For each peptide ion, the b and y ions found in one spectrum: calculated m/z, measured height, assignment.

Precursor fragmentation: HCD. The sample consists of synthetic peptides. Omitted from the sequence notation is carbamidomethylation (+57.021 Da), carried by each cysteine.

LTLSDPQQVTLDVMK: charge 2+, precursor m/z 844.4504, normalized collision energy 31
147.113,42 (y1)
215.139,56 (b2)
278.153,24 (y2)
328.223,3 (b3)
377.222,16 (y3)
415.255,32 (b4)
467.257,4 (y8^2)
492.249,39 (y4)
531.287,27 (y9^2)
579.813,56 (y10^2)
605.333,12 (y5)
637.326,6 (y11^2)
706.380,43 (y6)
737.385,3 (y13^2)
805.449,31 (y7)
883.452,3 (b8)
933.507,20 (y8)
982.520,6 (b9)
1061.566,5 (y9)
1083.568,3 (b10)
1158.619,100 (y10)
1273.646,15 (y11)
1360.678,30 (y12)
1473.762,6 (y13)

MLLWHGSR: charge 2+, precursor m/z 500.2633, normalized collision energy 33
175.119,100 (y1)
228.619,11 (y4^2)
245.132,27 (b2)
319.172,17 (y3)
321.659,9 (y5^2)
358.216,5 (b3)
378.201,9 (y6^2)
434.743,9 (y7^2)
456.231,37 (y4)
642.311,46 (y5)
755.395,45 (y6)
868.479,11 (y7)

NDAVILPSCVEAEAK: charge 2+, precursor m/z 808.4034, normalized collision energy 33
147.113,4 (y1)
218.150,4 (y2)
230.077,50 (b2)
301.114,100 (b3)
347.193,2 (y3)
400.183,56 (b4)
418.230,10 (y4)
495.732,4 (y9^2)
513.267,15 (b5)
547.272,9 (y5)
552.274,1 (y10^2)
626.351,1 (b6)
646.341,4 (y6)
806.371,3 (y7)
893.403,6 (y8)
990.456,99 (y9)
1103.540,39 (y10)
1216.624,35 (y11)
1315.693,9 (y12)
1386.730,1 (y13)

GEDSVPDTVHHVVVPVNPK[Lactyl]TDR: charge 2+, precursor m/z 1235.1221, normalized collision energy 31
175.119,47 (y1)
187.071,5 (b2)
302.098,8 (b3)
389.130,6 (b4)
391.194,2 (y3)
488.199,10 (b5)
591.310,2 (y4)
637.294,5 (b12^2)
688.362,29 (y5)
785.428,18 (y13^2)
801.326,3 (b8)
802.405,13 (y6)
834.423,3 (b16^2)
885.487,20 (y15^2)
900.395,3 (b9)
991.526,32 (y17^2)
998.527,100 (y8)
1037.453,16 (b10)
1041.061,1 (y18^2)
1084.577,19 (y19^2)
1090.553,1 (b20^2)
1097.595,22 (y9)
1174.512,15 (b11)
1196.663,29 (y10)
1206.611,2 (y21^2)
1273.581,19 (b12)
1295.732,15 (y11)
1372.649,9 (b13)
1432.791,20 (y12)
1471.718,14 (b14)
1569.850,12 (y13)
1769.966,4 (y15)
1982.045,1 (y17)

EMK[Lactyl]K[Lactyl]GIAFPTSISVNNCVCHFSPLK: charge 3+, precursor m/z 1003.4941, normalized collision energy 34
147.113,43 (y1)
260.197,14 (y2)
357.250,72 (y3)
444.282,57 (y4)
461.206,100 (b3)
591.350,23 (y5)
661.323,17 (b4)
718.344,15 (b5)
728.409,34 (y6)
1011.487,19 (b17^2)
1209.566,17 (b20^2)
1261.582,22 (y10)
1375.625,30 (y11)